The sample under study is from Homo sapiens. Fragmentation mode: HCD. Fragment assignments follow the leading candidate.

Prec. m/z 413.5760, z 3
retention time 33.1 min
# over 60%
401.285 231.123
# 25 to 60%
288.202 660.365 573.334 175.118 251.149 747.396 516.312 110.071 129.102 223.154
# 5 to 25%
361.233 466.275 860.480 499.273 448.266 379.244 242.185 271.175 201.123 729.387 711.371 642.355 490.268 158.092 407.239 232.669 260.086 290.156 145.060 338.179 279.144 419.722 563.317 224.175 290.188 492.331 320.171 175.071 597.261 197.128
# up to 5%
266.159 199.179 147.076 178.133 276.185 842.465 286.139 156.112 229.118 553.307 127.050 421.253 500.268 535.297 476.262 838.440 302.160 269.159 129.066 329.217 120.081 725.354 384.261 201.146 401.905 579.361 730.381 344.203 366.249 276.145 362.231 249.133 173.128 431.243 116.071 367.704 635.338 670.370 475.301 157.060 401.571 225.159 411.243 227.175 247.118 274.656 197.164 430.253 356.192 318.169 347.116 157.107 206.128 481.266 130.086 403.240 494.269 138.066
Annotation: y1 175.118 | y2 288.202 | y3 401.285 | y3(2+) 201.146 | y4 516.312 | y5 573.334 | y6 660.365 | y7 747.396 | y8 860.480 | y9(2+) 499.273 | y10(2+) 563.317 | b2 242.185 | b3 379.244 | b4 492.331 | b5 579.361 | b8 838.440 | b8(2+) 419.722 | b9(2+) 476.262 | y1-H2O 157.107 | y1-NH3 158.092 | y2-NH3 271.175 | y3-NH3 384.261 | y6-H2O 642.355 | y7-H2O 729.387 | y8-H2O 842.465 | y9-H2O(2+) 490.268 | b2-H2O 224.175 | b2-NH3 225.159 | b3-H2O 361.233 | b4-NH3 475.301 | int. SG-H2O 127.050 | int. SG 145.060 | int. SS-CO 147.076 | int. SS-H2O 157.060 | int. LS-CO 173.128 | int. SS 175.071 | int. LL-CO 199.179 | int. LS 201.123 | int. HL-CO 223.154 | int. LL 227.175 | int. DL 229.118 | int. HL 251.149 | int. SGD 260.086 | int. KH 266.159 | int. GDL 286.139 | int. HLS-H2O 320.171 | int. HLS 338.179 | int. SSGD 347.116 | int. KHLS 466.275 | Imm-H 110.071
Call: LKHLSSGDLLR (99%)
PTMs: none
Calculated monoisotopic mass: 1237.7143 Da
Precursor error: -6.5 ppm
Cleavages seen: 10 of 10
From protein: GTP:AMP phosphotransferase AK3, mitochondrial (AK3, Q9UIJ7)